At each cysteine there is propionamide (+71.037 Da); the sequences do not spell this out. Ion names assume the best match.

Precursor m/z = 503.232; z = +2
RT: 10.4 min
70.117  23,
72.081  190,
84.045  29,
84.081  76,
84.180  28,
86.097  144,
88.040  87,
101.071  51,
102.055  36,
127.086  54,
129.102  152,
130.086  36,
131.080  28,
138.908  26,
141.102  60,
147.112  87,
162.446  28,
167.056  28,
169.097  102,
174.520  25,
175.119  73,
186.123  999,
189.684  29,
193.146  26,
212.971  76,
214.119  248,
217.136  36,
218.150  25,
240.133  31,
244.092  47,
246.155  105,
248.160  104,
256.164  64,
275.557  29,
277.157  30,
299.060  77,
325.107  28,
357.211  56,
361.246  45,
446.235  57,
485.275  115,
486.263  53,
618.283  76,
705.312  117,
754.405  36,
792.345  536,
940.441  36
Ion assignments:
186.12: a2
792.35: y8
214.12: b2
72.08: imm. V
705.31: y7
246.16: y2
88.04: imm. D
618.28: y6
175.12: y1
446.24: y4
244.09: internal DGA
102.06: imm. E
84.05: imm. E-H2O
Peptide: NVSSDGAEAR
Confidence in the match: almost certain, 99%
Not ruled out: none in contention
Modified residues: none | Intensity explained: 58% | Bond coverage: 6 of 9 | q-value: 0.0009 | From protein: ARVCF delta catenin family member (ARVCF, A0A3Q1LPQ8) | Position in protein: 538-547 | Species: Bos taurus | Measured neutral mass: 1004.449 Da | Residues the ladder does not order: N1-V2, D5-G6, A7-E8

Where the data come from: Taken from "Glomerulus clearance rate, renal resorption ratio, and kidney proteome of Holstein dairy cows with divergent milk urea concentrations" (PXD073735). Species of origin: Bos taurus. Conditions of this sample: strain: German Holstein; material: kidney cortex and medulla; medium: total mixed ration, 15% crude protein. Proteolysis was carried out with trypsin. Instrument: Q Exactive HF.